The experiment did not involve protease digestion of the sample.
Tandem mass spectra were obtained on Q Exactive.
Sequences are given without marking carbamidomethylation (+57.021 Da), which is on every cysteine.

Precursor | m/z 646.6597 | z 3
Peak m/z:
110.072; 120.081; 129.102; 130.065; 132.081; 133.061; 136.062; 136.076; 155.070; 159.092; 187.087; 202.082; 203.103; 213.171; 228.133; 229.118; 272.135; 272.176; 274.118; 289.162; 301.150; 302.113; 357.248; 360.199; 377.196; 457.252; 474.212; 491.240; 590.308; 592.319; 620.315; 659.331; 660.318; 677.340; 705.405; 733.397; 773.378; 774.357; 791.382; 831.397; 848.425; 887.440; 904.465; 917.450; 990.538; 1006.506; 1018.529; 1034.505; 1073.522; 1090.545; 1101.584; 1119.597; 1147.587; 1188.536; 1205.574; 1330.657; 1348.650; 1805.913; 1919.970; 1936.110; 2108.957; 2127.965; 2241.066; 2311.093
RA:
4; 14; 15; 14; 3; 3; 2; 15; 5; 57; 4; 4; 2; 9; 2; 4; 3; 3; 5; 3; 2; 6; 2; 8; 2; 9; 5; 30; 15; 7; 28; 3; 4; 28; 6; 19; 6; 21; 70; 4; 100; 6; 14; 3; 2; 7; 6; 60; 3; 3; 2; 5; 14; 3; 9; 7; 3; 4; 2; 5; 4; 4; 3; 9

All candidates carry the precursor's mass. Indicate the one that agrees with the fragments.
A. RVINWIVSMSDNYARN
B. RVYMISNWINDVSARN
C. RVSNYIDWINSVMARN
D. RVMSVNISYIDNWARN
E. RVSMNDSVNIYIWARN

It's C: RVSNYIDWINSVMARN. Ion matches (b and y): 4 for A, 4 for B, 17 for C, 5 for D and 4 for E.

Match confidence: very strong, 99%
Labelled peaks:
b7+	848.43
y7+	791.38
b8+	1034.51
immonium W	159.09
y4+	491.24
y6+	677.34
b5+	620.32
y7-NH3+	774.36
b6+	733.40
y5+	590.31
immonium Y	136.08
b9+	1147.59
y8+	904.47
b2-NH3++	120.08
b4+	457.25
y10+	1205.57
y3+	360.20
a5+	592.32
a8+	1006.51
b11-H2O+	1330.66
y8-NH3+	887.44
internal DW	302.11
y7-H2O+	773.38
a6+	705.41
a9+	1119.60
internal DW-CO	274.12
y4-NH3+	474.21
y6-NH3+	660.32
internal SN	202.08
b7-NH3+	831.40
b15+	1805.91
internal ID	229.12
y6-H2O+	659.33
y9-NH3+	1073.52
y2+	289.16
y10-NH3+	1188.54
y1+	133.06
y9+	1090.55
y2-NH3+	272.14
internal VSN	301.15
internal IN	228.13